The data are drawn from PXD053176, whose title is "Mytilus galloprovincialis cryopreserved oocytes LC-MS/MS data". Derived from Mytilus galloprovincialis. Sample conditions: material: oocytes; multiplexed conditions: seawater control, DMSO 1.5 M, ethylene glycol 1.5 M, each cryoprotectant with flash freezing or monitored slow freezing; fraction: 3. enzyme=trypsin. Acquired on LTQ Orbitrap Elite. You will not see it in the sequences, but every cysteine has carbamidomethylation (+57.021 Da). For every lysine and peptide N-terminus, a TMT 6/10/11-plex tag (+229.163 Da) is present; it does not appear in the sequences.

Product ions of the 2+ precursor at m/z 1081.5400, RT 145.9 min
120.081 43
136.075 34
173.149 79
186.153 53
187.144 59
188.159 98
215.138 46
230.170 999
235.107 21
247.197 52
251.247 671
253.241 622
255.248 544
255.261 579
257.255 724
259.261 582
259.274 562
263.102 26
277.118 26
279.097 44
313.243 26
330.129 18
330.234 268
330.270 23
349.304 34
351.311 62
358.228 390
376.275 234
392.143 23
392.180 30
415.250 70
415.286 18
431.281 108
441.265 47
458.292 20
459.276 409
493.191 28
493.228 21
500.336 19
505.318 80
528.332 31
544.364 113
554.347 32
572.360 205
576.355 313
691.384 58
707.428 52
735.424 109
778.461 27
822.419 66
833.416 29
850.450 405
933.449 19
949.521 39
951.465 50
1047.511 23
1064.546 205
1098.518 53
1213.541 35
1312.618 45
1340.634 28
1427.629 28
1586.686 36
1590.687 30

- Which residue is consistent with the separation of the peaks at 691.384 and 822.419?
  Difference 131.035, in line with methionine (M) (residue mass 131.040).

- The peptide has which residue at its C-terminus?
  K, lysine.

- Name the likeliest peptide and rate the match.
  QTLYDVDFEMDAEK
Probability correct: 99%

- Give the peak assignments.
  [(120.081, "Imm-F"), (136.075, "Imm-Y"), (230.170, "intact tag"), (330.129, "internal DVD"), (330.234, "a1"), (358.228, "b1"), (376.275, "y1"), (392.143, "internal DFE"), (392.180, "internal LYD"), (431.281, "a2"), (441.265, "b2-18"), (459.276, "b2"), (493.191, "internal YDVD"), (493.228, "internal TLYD"), (505.318, "y2"), (544.364, "a3"), (554.347, "b3-18"), (572.360, "b3"), (576.355, "y3"), (691.384, "y4"), (707.428, "a4"), (735.424, "b4"), (822.419, "y5"), (833.416, "b5-17"), (850.450, "b5"), (933.449, "y6-18"), (949.521, "b6"), (951.465, "y6"), (1047.511, "b7-17"), (1064.546, "b7"), (1312.618, "y9")]

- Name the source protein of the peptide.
  VWFD domain-containing protein (MGAL_10B092382A, A0A8B6HNF8), residues 1861 to 1874; number of other genes with the same peptide: 1.

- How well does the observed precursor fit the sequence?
  The calculated m/z is 1081.5400, so the error is 0.0 ppm.